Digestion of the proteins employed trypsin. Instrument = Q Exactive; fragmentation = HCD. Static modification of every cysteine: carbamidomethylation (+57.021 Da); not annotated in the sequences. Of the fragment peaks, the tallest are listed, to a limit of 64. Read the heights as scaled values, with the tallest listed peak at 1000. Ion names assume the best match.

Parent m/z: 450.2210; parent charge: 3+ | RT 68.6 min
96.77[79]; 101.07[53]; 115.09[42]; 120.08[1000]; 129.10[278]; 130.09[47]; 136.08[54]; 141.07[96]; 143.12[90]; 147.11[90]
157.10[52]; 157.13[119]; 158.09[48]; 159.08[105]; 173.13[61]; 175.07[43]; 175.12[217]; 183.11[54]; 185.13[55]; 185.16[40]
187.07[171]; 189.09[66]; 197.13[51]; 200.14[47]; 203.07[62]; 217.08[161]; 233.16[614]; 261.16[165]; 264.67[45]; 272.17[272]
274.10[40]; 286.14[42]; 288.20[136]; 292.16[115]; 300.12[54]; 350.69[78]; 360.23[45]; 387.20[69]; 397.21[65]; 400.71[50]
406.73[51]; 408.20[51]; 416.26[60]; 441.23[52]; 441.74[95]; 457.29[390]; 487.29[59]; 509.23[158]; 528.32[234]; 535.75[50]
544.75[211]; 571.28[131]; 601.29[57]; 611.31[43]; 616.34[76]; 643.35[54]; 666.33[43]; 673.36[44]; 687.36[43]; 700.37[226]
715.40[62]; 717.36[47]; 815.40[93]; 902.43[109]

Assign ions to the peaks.
120.08 = imm(F), 157.13 = internal LA-CO, 158.09 = y1-NH3, 159.08 = internal AD-CO, 175.07 = internal DS-CO, 175.12 = y1, 185.13 = internal LA, 187.07 = internal AD, 203.07 = internal DS, 233.16 = a2, 261.16 = b2, 264.67 = y5++, 274.10 = internal ADS, 350.69 = y7++, 360.23 = y3, 408.20 = y8++, 457.29 = y4, 509.23 = y10++, 528.32 = y5, 535.75 = y11-H2O++, 544.75 = y11++, 601.29 = y12++, 643.35 = y6, 700.37 = y7, 815.40 = y8, 902.43 = y9

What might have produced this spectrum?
{"FLADSDGDAPGKR": "firm, 99%"}

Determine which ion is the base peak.
The peak at m/z 120.08 is the ion imm(F), which here means the immonium ion of phenylalanine.

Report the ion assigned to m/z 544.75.
The ion y11++ accounts for m/z 544.75: the last 11 residues (ADSDGDAPGKR), charge 2+.

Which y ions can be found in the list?
y1, y3, y4, y5, y6, y7, y8, y9, y10, y11 and y12.

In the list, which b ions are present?
b2.